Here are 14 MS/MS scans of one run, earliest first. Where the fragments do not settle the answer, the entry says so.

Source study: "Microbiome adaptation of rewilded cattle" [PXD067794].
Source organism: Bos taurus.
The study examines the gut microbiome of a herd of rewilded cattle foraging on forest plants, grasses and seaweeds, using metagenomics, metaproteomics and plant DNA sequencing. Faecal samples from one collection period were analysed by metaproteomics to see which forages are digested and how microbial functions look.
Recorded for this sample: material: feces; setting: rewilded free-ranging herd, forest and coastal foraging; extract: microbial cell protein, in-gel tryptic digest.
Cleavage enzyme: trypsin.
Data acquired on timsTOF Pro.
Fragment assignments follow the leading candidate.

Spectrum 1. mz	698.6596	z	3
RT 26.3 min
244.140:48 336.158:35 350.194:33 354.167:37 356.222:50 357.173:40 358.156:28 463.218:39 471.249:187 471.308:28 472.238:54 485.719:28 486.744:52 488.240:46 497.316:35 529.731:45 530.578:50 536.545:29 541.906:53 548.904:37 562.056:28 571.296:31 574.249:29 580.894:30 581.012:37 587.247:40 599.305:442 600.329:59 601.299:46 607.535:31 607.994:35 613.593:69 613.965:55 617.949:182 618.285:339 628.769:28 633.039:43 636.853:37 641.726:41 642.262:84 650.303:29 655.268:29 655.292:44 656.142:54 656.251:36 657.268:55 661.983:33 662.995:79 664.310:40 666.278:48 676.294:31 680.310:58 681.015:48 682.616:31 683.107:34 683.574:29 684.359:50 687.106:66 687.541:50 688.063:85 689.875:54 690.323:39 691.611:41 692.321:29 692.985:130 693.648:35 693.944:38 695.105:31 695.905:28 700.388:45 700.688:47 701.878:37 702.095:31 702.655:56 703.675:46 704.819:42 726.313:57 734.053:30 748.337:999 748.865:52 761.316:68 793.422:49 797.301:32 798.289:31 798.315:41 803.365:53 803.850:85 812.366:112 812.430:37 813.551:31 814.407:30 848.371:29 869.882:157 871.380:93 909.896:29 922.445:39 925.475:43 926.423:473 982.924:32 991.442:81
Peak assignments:
y6^2	350.194
y7	814.407
y13^2	748.337
y14^2	812.366
y15^2	869.882
y16^2	926.423
y16^3	617.949
b3	356.222
b4	471.249
b5	599.305
y8-18^2	463.218
y14-18^2	803.365
y14-17^2	803.850
prec-17^3	692.985
y16^3 iso1	618.285
Leading candidate: LELDQPPQDDEDPDSPKR
Est. probability: 99%
Other contenders: none

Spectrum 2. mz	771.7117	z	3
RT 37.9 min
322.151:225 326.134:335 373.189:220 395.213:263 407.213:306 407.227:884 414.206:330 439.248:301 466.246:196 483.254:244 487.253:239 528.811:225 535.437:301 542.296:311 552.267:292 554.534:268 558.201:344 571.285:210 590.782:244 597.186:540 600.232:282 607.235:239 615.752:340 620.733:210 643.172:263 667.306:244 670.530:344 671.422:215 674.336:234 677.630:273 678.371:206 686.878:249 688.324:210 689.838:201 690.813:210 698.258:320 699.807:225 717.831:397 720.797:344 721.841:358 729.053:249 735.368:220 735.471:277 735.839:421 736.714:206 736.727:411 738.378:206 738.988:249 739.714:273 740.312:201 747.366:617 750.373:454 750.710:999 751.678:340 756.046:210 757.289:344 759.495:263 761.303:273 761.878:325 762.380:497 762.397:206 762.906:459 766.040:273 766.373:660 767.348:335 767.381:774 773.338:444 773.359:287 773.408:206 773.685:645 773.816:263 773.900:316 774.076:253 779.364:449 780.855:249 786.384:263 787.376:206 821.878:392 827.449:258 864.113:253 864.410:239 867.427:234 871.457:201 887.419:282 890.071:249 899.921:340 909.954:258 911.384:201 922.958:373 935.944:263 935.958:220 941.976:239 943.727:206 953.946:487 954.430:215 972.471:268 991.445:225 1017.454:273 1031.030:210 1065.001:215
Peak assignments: nothing assigned
Leading candidate: unidentified

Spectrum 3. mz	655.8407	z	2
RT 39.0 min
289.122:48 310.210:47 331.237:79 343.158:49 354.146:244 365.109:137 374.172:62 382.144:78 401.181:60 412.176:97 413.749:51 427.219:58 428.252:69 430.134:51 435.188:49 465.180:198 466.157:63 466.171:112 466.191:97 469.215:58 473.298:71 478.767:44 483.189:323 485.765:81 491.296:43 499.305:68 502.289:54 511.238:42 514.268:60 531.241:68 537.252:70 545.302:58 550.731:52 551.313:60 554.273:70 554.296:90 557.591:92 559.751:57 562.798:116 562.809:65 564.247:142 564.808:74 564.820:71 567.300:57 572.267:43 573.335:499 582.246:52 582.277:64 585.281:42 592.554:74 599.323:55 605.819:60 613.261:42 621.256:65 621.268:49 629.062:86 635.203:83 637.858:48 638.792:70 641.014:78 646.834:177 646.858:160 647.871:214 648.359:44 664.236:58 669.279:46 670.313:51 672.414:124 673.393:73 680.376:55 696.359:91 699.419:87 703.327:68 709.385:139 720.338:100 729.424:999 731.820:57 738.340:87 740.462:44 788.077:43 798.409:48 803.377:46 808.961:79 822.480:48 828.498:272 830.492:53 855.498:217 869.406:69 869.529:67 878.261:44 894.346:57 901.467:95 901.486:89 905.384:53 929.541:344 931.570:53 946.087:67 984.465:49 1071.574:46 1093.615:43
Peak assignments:
y3	331.237
y5	502.289
y6	573.335
y7	672.414
y8	729.424
y9	828.498
y10	929.541
b2	382.144
b3	483.189
b4	582.246
b6	738.340
y4-17	428.252
b3-18	465.180
b4-18	564.247
b5-18	621.268
b6-18	720.338
a2	354.146
prec-18^2	646.834
Leading candidate: W(+31.99)YTVGVAGNAIK
Est. probability: 85%
Other contenders: none

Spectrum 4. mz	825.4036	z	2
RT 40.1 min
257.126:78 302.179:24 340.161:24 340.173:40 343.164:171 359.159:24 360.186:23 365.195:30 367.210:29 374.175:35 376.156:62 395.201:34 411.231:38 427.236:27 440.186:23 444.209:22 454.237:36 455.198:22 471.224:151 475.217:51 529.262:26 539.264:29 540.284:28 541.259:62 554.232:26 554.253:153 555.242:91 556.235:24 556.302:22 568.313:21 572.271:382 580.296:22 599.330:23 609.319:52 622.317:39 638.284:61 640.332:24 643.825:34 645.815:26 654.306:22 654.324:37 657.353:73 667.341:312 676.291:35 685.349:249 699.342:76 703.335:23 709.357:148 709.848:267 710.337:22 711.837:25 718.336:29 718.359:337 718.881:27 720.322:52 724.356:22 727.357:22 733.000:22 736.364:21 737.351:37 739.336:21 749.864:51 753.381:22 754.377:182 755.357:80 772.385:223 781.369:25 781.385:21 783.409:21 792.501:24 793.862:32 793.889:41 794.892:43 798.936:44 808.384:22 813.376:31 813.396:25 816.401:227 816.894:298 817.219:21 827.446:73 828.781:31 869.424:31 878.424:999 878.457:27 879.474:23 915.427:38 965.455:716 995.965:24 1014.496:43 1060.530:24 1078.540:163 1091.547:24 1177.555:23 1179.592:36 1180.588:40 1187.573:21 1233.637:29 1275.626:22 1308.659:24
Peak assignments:
y4	609.319
y5	724.356
y6	781.369
y7	878.424
y8	965.455
y9	1078.540
y10	1179.592
y11^2	654.324
y12^2	718.359
b3	343.164
b4	471.224
b5	572.271
b6	685.349
b7	772.385
b8	869.424
y9-18	1060.530
y11-17^2	645.815
y12-18^2	709.357
y12-17^2	709.848
b5-18	554.253
b5-17	555.242
b6-18	667.341
b7-18	754.377
b7-17	755.357
a6	657.353
prec-18^2	816.401
prec-17^2	816.894
internal QQ	257.126
y10 iso1	1180.588
Leading candidate: DVQQTLSPGDE(+57.02)LYK
Est. probability: 50%
Other contenders: DVQQTLSPGDELYK(+57.02) (prob. 15%); DVQQTLSPGD(+57.02)ELYK (prob. 5%)

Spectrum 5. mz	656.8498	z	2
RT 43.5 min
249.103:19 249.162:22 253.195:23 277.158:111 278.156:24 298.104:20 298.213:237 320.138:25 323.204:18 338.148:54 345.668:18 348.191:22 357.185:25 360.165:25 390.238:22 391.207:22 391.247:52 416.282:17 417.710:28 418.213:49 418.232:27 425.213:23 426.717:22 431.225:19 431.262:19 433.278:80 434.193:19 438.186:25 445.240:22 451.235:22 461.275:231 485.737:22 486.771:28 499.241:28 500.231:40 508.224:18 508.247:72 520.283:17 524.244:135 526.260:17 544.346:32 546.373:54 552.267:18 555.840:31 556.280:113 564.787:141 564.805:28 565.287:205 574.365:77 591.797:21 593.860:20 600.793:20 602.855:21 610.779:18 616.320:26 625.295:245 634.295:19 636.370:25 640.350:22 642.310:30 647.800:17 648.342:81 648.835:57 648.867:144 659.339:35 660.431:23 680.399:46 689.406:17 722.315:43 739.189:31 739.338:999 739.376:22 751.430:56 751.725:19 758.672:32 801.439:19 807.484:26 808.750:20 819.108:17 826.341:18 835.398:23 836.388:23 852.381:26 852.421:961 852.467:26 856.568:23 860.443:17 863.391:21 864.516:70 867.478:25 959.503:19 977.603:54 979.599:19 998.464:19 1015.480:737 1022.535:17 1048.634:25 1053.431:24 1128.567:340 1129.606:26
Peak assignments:
y4	524.244
y5	625.295
y6	739.338
y7	852.421
y7^2	426.717
y8	1015.480
y8^2	508.247
y9	1128.567
y9^2	564.787
b3	298.213
b4	461.275
b5	574.365
y6-17	722.315
y7-17	835.398
y7-18^2	417.710
y8-17	998.464
y8-18^2	499.241
y9-17^2	556.280
a4	433.278
prec-17^2	648.342
internal ILY	390.238
Leading candidate: AILYLNTGYQ(+0.98)R
Est. probability: 95%
Other contenders: none

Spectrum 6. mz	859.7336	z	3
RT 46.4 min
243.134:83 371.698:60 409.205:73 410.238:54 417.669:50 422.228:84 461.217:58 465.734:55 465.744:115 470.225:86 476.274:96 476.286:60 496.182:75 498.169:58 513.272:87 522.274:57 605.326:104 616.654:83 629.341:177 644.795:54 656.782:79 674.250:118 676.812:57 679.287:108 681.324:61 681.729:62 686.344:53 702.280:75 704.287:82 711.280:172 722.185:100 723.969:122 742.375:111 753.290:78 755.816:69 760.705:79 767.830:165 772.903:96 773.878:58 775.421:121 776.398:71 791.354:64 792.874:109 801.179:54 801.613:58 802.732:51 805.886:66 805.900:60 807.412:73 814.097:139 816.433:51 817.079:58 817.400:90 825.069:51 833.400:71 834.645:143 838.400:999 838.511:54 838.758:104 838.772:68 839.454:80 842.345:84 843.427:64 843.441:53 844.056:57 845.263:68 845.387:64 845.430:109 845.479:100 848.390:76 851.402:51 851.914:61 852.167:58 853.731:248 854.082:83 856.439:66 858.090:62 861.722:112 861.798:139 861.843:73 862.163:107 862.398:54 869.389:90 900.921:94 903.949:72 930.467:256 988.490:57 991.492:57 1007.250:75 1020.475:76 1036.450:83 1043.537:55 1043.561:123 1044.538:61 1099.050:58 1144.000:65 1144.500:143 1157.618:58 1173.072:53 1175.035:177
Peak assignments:
y4	476.286
y5	605.326
y6	742.375
y6^2	371.698
y7	843.427
y7^2	422.228
y8	930.467
y8^2	465.734
y9	1043.537
y9^2	522.274
y11^2	629.341
y14^2	839.454
b6	753.290
b11^2	711.280
b12^2	767.830
y9-18^2	513.272
y15-18^2	903.949
b11-18^2	702.280
prec-64^3	838.400
prec-18^3	853.731
y9 iso1	1044.538
Leading candidate: SMM(+31.99)EEIM(+15.99)KYETLISTHESTIR
Est. probability: 45%
Other contenders: SM(+31.99)MEEIM(+15.99)KYETLISTHESTIR (prob. 30%); SM(+31.99)M(+15.99)EEIMKYETLISTHESTIR (prob. 10%)

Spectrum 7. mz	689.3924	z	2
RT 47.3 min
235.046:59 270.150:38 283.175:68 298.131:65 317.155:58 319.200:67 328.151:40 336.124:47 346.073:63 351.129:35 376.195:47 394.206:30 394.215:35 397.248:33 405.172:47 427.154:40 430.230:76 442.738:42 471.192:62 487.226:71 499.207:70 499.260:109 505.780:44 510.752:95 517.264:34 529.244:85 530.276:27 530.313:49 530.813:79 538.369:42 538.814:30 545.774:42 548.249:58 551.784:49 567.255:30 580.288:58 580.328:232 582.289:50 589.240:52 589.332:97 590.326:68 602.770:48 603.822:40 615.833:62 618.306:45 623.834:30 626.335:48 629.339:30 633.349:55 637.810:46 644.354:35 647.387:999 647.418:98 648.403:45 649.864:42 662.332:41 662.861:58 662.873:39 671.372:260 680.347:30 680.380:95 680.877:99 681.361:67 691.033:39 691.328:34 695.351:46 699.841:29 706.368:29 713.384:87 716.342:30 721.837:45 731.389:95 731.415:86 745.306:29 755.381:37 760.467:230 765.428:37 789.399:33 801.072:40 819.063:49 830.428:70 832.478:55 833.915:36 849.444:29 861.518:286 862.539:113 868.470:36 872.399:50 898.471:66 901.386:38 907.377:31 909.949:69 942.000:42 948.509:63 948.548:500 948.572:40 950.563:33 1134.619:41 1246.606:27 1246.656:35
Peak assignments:
y5	647.387
y6	760.467
y7	861.518
y8	948.548
y9^2	538.814
y10^2	589.332
b4	430.230
b5	517.264
b6	618.306
b7	731.389
y10-18^2	580.328
y11-18	1246.656
y11-18^2	623.834
b5-18	499.260
b7-18	713.384
prec-18^2	680.380
prec-17^2	680.877
Leading candidate: ISTQSTIPYVLR
Est. probability: 99%
Other contenders: none

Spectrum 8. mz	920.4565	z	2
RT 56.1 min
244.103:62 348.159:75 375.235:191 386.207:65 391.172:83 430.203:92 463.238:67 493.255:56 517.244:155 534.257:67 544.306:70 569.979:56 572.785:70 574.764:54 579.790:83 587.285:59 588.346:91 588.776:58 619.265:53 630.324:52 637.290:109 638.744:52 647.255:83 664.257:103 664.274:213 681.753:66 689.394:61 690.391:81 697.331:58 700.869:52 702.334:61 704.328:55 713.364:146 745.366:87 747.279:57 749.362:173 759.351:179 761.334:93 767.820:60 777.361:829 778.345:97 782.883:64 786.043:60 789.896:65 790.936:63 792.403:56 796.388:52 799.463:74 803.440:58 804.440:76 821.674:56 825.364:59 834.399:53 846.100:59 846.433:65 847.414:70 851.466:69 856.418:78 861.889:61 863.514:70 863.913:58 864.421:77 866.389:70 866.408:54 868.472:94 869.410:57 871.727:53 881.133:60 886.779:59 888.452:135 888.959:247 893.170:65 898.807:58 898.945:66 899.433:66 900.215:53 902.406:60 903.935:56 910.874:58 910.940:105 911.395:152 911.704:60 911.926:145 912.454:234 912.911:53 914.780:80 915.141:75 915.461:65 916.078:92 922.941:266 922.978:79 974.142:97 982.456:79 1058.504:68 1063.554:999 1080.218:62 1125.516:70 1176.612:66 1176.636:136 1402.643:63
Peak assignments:
y3	375.235
y5	588.346
y6	689.394
y7	803.440
y9	1063.554
y10	1176.636
y14^2	863.913
b3	348.159
b5	664.274
b6	777.361
b5-17	647.255
b6-64	713.364
b6-18	759.351
a6	749.362
prec-64^2	888.452
internal SNW(+15.99)L	517.244
y14^2 iso1	864.421
prec-64^2 iso1	888.959
Leading candidate: LM(+15.99)SNW(+15.99)LPYNTNVLSR
Est. probability: 75%
Other contenders: none

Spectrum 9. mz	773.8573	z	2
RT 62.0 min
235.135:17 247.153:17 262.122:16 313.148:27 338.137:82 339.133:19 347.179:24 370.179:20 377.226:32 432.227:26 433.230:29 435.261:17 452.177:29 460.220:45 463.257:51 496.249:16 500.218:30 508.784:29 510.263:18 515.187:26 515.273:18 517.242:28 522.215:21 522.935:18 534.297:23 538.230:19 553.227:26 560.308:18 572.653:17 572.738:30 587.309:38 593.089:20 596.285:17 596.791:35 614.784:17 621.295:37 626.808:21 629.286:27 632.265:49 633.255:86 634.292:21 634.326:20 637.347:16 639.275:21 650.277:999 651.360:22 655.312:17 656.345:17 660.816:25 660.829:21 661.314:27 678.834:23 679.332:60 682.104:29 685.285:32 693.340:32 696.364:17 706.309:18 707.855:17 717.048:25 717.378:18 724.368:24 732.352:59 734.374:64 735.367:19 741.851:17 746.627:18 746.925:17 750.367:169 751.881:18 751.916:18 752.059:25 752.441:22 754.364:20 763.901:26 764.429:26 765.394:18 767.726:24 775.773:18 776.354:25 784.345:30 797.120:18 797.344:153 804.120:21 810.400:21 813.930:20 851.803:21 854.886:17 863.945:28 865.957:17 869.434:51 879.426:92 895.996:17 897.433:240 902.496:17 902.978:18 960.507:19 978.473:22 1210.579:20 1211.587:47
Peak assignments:
y3	338.137
y4	452.177
y5	553.227
y6	650.277
y7	797.344
b4	463.257
b6	679.332
b7	750.367
b8	897.433
y6-18	632.265
y6-17	633.255
b6-18	661.314
b7-18	732.352
b8-18	879.426
a4	435.261
internal PTN	313.148
internal FPTN	460.220
internal PTNFG	517.242
Leading candidate: VLYSSEAFPTNFGD
Est. probability: 99%
Other contenders: none

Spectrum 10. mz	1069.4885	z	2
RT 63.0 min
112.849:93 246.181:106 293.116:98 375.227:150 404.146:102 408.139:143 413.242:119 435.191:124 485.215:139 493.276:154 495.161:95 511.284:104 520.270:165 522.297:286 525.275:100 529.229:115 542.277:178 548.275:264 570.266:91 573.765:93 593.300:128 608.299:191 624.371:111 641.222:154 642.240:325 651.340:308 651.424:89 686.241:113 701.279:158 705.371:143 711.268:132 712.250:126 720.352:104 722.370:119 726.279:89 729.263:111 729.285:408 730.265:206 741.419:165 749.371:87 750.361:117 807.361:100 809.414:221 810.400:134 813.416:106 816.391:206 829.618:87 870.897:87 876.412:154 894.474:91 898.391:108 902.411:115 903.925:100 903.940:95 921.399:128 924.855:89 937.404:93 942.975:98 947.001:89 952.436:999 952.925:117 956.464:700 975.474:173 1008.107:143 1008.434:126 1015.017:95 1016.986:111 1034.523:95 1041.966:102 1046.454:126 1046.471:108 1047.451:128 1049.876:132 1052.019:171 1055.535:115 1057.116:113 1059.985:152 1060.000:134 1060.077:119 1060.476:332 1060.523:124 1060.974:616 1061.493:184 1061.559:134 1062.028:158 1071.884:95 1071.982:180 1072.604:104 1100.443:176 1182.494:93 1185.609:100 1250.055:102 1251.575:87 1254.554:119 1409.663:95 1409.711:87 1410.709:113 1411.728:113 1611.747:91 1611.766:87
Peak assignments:
y2	246.181
y3	375.227
y4	522.297
y5	651.340
y6	722.370
y7	809.414
y8	956.464
y9	1055.535
y12	1409.711
y14	1611.747
y15^2	870.897
y16^2	952.436
b5	642.240
b6	729.263
b10	1182.494
b6-18	711.268
a6	701.279
prec-18^2	1060.476
prec-17^2	1060.974
internal YED	408.139
y12 iso1	1410.709
Leading candidate: AYYEDSPQ(+0.98)QVFSAEFEVK
Est. probability: 55%
Other contenders: AYYEDSPQQ(+0.98)VFSAEFEVK (prob. 40%)

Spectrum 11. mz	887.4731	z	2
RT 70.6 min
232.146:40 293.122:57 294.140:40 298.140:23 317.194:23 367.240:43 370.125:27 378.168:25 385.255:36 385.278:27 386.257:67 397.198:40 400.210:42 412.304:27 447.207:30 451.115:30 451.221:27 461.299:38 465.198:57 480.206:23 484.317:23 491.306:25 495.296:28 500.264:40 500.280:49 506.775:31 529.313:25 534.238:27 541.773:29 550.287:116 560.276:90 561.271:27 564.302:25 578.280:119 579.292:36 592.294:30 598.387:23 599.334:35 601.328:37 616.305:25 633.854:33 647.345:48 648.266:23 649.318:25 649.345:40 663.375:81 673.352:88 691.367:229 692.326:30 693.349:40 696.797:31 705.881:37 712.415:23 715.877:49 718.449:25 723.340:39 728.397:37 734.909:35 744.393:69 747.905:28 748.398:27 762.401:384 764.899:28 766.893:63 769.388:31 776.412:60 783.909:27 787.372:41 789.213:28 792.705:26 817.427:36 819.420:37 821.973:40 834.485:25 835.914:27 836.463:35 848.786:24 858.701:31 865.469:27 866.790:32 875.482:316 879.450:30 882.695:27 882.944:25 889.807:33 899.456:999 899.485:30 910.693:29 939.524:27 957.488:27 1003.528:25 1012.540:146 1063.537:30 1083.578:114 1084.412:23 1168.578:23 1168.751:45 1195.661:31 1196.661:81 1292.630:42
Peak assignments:
y3	317.194
y6	673.352
y8	899.456
y9	1012.540
y9^2	506.775
y10	1083.578
y11	1196.661
b3	378.168
b4	465.198
b5	578.280
b6	691.367
b7	762.401
b8	875.482
b5-18	560.276
b7-18	744.393
a5	550.287
a6	663.375
Leading candidate: VYDSLLALPQ(+0.98)DLQAAR
Est. probability: 50%
Other contenders: VYDSLLALPQDLQ(+0.98)AAR (prob. 45%)

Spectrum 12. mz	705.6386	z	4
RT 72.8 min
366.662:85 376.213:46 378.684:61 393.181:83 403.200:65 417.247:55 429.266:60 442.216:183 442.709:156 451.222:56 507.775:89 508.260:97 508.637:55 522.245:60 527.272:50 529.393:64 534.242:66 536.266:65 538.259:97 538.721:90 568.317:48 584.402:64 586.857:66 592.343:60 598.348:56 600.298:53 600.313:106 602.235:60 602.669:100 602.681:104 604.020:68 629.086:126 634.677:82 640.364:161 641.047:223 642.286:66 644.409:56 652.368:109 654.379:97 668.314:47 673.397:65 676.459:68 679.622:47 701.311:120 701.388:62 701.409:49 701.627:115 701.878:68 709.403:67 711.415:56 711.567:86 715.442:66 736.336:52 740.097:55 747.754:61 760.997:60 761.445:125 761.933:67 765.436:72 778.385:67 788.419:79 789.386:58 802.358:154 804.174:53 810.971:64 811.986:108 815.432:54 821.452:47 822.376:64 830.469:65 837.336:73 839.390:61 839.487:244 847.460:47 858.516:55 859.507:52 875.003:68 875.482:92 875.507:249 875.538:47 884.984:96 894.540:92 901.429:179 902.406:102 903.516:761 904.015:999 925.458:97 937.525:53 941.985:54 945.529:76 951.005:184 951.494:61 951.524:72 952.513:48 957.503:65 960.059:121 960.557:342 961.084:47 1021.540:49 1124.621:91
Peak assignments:
y5	644.409
y6	715.442
y8^2	429.266
y12^2	654.379
y14^2	761.445
y15^2	810.971
y16^2	839.487
y17^2	875.003
y18^2	903.516
y18^3	602.681
y19^2	960.059
y19^3	640.364
y20^3	673.397
y22^3	740.097
b5	602.235
b6	701.311
b7	802.358
b8	901.429
b8^2	451.222
b10^2	536.266
b12^2	600.298
b18^2	925.458
y16-18^2	830.469
b8-18^2	442.216
b8-17^2	442.709
b10-18^2	527.272
prec-17^4	701.388
y18^2 iso1	904.015
Leading candidate: N(+0.98)KDDQVTVIGAGVTLHEALAAADLLKR
Est. probability: 55%
Other contenders: NKDDQ(+0.98)VTVIGAGVTLHEALAAADLLKR (prob. 40%)

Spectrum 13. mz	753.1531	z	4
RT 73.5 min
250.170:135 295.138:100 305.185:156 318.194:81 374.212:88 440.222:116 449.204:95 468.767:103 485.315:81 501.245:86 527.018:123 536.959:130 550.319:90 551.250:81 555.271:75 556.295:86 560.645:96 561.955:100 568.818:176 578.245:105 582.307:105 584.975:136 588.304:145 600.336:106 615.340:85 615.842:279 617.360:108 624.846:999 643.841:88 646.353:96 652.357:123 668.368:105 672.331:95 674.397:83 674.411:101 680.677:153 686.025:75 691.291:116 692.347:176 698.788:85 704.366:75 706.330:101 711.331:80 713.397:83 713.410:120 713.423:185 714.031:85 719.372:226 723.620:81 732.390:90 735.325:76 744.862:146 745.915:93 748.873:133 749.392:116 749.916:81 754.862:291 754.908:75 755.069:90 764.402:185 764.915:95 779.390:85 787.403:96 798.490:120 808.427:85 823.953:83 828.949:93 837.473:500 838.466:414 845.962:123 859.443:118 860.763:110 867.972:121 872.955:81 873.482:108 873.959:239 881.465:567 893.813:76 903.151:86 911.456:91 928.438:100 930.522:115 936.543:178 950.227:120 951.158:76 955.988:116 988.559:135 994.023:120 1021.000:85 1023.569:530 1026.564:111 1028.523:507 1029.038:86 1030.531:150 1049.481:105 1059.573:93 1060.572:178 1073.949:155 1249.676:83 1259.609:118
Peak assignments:
y6	674.411
y7	837.473
y8	936.543
y8^2	468.767
y9	1023.569
y11^2	624.846
y12^2	668.368
b6	600.336
b7	713.423
b14^2	764.402
b16^2	881.465
b18^2	994.023
b21^3	779.390
y11-18^2	615.842
b15-18^2	828.949
b16-17^2	872.955
b19-18^2	1028.523
internal LLM(+15.99)	374.212
Leading candidate: AVDKSVLLM(+15.99)KPEAEFSPQSVYN(+0.98)LLSVK
Est. probability: 80%
Other contenders: none

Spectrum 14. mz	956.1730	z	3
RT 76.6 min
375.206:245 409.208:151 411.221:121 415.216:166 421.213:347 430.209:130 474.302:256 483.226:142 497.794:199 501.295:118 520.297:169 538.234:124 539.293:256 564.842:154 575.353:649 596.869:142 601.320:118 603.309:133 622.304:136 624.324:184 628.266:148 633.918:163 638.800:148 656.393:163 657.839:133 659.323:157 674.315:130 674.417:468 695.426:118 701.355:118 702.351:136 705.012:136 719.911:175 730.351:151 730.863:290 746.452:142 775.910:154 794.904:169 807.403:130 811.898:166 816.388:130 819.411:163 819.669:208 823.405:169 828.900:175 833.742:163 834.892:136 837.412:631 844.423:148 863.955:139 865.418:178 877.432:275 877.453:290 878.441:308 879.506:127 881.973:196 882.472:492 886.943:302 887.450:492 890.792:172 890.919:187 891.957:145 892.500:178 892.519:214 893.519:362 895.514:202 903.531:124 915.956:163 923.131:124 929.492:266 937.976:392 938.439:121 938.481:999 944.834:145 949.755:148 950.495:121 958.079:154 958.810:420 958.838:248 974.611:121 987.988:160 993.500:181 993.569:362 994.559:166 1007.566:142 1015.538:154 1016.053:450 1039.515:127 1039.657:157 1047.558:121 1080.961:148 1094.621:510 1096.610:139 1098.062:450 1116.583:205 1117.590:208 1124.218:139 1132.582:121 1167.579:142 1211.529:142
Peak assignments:
y4	474.302
y5	575.353
y6	674.417
y8	892.519
y9	993.569
y10	1094.621
y17^2	881.973
y20^2	1015.538
y21^2	1116.583
b3	421.213
b6	837.412
b10^2	601.320
b12^2	701.355
b16^2	886.943
b18^2	987.988
y10-17^2	539.293
y18-18^2	929.492
b6-18	819.411
b15-17^2	828.900
b16-17^2	878.441
prec-17^3	950.495
internal LPEA	411.221
b16^2 iso1	887.450
Leading candidate: EKYLTW(+15.99)GPLPEAGQSVTTFAVTSVLR
Est. probability: 60%
Other contenders: EKYLTWGP(+15.99)LPEAGQSVTTFAVTSVLR (prob. 10%)